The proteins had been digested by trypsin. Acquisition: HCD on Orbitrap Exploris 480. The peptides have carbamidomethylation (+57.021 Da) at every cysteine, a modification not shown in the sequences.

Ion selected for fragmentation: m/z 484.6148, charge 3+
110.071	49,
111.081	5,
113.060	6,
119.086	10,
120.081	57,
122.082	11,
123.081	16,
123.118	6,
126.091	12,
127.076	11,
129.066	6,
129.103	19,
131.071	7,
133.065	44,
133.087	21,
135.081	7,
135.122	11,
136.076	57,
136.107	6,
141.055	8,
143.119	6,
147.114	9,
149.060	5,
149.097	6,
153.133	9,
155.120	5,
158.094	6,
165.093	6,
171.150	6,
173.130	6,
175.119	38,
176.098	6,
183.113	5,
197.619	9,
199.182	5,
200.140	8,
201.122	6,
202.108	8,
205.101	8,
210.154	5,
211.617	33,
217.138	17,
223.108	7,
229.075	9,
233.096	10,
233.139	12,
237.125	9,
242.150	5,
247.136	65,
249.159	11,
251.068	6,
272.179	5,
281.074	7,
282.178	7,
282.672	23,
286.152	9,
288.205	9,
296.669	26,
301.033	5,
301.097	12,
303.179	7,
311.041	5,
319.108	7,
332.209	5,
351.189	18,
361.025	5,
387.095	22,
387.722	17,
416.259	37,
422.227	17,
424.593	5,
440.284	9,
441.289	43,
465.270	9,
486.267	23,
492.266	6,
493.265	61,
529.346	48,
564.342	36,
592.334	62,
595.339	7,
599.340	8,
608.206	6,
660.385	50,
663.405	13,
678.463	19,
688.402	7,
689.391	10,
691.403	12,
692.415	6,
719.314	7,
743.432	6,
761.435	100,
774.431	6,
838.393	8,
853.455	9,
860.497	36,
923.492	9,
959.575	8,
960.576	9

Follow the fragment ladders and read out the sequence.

At charge 3+, a precursor m/z of 484.6148 gives a neutral mass of 1450.823 Da.

y series from the C-terminal end, starting value H2O + H+ (19.018):
y1 175.119: +156.101 = R
y2 303.179: +128.060 = Q
y3 416.259: +113.080 = L/I
y4 529.346: +113.087 = L/I
y5 660.385: +131.039 = M
y6 761.435: +101.050 = T
y7 860.497: +99.062 = V
y8 959.575: +99.078 = V
The gap from the last y ion to the whole peptide (MH+) is 492.25, which corresponds to unidentified residues

Take a proton (1.007) as the start and read the b series from the N-terminus:
b? 351.189: +350.182 = unidentified residues
b? 422.227: +71.038 = A
b? 493.265: +71.038 = A
b? 592.334: +99.069 = V
b? 691.403: +99.069 = V
b? 923.492: +232.089 = maybe M + T; order not shown

What the steps support is [350.182]AAVVTMLLQR; they leave the rest open. Each L may be isoleucine.

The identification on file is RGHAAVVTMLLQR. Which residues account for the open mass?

RGH weighs 350.181, for the gap of 350.182.
Calculated mass 1450.819 Da; observed 1450.823 Da.

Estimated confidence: 99%
Fragment annotation:
- y(1), 175.119
- y(2), 303.179
- y(3), 416.259
- y(4), 529.346
- y(5), 660.385
- y(6), 761.435
- y(7), 860.497
- y(8), 959.575
- b(3), 351.189
- b(3)(2+), 176.098
- b(4), 422.227
- b(4)(2+), 211.617
- b(5), 493.265
- b(5)(2+), 247.136
- b(6), 592.334
- b(6)(2+), 296.669
- b(7), 691.403
- b(9), 923.492
- y(1)-NH3, 158.094
- y(2)-NH3, 286.152
- y(6)-H2O, 743.432
- b(8)-H2O, 774.431
- b(8)-H2O(2+), 387.722
- a(5), 465.270
- a(6), 564.342
- a(7), 663.405
- VT-CO internal, 173.130
- VT-H2O internal, 183.113
- VT internal, 201.122
- TM-CO internal, 205.101
- TM internal, 233.096
- LQ internal, 242.150
- imm. H, 110.071
- y(8)+i, 960.576